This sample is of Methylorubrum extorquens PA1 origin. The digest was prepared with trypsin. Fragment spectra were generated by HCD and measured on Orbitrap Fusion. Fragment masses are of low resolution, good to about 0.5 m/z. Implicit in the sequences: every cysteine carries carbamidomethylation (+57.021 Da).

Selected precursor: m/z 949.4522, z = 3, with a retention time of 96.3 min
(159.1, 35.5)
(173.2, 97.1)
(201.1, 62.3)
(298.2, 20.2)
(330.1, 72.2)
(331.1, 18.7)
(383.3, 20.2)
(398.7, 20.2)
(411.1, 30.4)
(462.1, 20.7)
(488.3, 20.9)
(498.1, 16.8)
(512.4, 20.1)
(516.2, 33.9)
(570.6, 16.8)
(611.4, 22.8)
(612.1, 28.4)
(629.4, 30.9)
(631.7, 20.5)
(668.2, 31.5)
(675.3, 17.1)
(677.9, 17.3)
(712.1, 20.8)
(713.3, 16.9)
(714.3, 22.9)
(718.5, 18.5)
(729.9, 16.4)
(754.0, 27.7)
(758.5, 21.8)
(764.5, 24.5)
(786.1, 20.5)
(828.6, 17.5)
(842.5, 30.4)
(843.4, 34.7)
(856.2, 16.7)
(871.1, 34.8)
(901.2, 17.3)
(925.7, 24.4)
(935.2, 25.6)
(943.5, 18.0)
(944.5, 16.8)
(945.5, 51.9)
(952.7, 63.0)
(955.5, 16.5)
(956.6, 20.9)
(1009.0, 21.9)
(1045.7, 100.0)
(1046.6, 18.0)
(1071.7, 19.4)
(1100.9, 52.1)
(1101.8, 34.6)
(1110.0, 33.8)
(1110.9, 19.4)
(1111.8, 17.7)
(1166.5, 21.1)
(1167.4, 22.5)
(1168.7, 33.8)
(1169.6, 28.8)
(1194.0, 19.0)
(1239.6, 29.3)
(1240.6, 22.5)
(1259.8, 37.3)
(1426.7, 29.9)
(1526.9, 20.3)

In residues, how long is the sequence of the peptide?
Length: 25 residues.

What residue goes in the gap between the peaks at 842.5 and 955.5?
gap=113.0; residue=leucine or isoleucine (L/I); residue mass=113.1

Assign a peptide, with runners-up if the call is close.
TVEWLQWYDVTADAGGVLESDAHQR [secure]

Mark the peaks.
159.1 (imm(W)) | 173.2 (a2) | 201.1 (b2) | 330.1 (b3) | 488.3 (a4) | 498.1 (b4-H2O) | 516.2 (b4) | 629.4 (b5) | 677.9 (y13++) | 713.3 (y6) | 842.5 (y7) | 871.1 (y17++) | 952.7 (y18++) | 955.5 (y8) | 1045.7 (y19++) | 1110.0 (y20++) | 1166.5 (y21++) | 1168.7 (b21++ or y11) | 1239.6 (y12) | 1240.6 (y12 13C) | 1526.9 (y15)

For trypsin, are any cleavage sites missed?
There are none.

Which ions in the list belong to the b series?
b2, b3, b4 and b5.

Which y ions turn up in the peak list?
y6, y7, y8, y12, y13, y15, y17, y18, y19, y20 and y21.

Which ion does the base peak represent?
Identity of m/z 1045.7: y19++ - the last 19 residues (WYDVTADAGGVLESDAHQR), charge 2+.